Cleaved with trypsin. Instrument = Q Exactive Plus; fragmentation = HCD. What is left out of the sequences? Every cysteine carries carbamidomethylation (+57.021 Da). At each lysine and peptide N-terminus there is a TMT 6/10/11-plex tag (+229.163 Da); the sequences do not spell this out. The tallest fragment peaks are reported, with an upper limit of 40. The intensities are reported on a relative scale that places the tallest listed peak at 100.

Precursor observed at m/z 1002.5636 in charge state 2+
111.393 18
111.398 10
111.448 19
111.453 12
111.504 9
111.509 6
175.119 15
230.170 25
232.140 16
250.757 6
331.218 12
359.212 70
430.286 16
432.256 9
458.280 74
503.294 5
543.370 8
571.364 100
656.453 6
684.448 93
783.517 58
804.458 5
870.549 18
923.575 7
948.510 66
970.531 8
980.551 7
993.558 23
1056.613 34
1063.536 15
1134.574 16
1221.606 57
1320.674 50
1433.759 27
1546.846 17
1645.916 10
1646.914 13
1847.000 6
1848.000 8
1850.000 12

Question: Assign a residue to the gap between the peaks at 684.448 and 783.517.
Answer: The gap comes to 99.069. The residue that fits is valine (V), residue mass 99.068.

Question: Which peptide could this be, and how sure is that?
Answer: EVLIVSADGSTSLATVGR (prob. 99%)

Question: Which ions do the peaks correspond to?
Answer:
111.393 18 unknown
111.398 10 unknown
111.448 19 unknown
111.453 12 unknown
111.504 9 unknown
111.509 6 unknown
175.119 15 y1
230.170 25 intact tag
232.140 16 y2
250.757 6 unknown
331.218 12 a1
359.212 70 b1
430.286 16 a2
432.256 9 y4
458.280 74 b2
503.294 5 y5
543.370 8 a3
571.364 100 b3
656.453 6 a4
684.448 93 b4
783.517 58 b5
804.458 5 y8
870.549 18 b6
923.575 7 b7-H2O
948.510 66 y10
970.531 8 unknown
980.551 7 unknown
993.558 23 precursor-H2O 2+
1056.613 34 b8
1063.536 15 y11
1134.574 16 y12
1221.606 57 y13
1320.674 50 y14
1433.759 27 y15
1546.846 17 y16
1645.916 10 y17
1646.914 13 y17 isotope
1847.000 6 unknown
1848.000 8 unknown
1850.000 12 unknown

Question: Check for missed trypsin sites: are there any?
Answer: None.